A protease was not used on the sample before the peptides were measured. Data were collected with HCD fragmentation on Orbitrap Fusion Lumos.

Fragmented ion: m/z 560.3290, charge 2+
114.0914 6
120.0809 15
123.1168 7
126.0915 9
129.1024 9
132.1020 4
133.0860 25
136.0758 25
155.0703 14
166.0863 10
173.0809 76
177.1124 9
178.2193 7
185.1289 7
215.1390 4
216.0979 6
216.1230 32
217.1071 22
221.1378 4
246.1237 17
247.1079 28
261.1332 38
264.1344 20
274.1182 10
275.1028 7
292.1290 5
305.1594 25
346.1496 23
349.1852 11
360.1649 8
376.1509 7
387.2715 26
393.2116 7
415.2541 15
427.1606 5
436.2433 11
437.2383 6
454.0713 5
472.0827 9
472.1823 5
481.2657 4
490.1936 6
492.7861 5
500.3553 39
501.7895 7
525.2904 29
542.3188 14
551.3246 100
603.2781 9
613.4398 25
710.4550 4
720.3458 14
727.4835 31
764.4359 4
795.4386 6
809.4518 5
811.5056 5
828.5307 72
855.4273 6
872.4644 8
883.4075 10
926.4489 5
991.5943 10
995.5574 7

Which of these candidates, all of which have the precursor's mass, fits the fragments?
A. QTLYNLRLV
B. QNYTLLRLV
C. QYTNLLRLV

C
Matches (b and y ions) = 4 for A, 5 for B and 8 for C.

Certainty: 99%
Marked peaks: precursor-H2O++ = 551.3246, y7 = 828.5307, y4 = 500.3553, y6 = 727.4835, y3 = 387.2715, y5 = 613.4398, immonium Y = 136.0758, a2 = 264.1344, b7-H2O++ = 436.2433, y8 = 991.5943, b2-H2O = 274.1182, b5-NH3 = 603.2781, b7-NH3 = 872.4644, b8++ = 501.7895, b2-NH3 = 275.1028, b3-NH3 = 376.1509, int(TN) = 216.0979, b4-NH3 = 490.1936, b2 = 292.1290, b8-H2O++ = 492.7861, y7-NH3 = 811.5056, y6-NH3 = 710.4550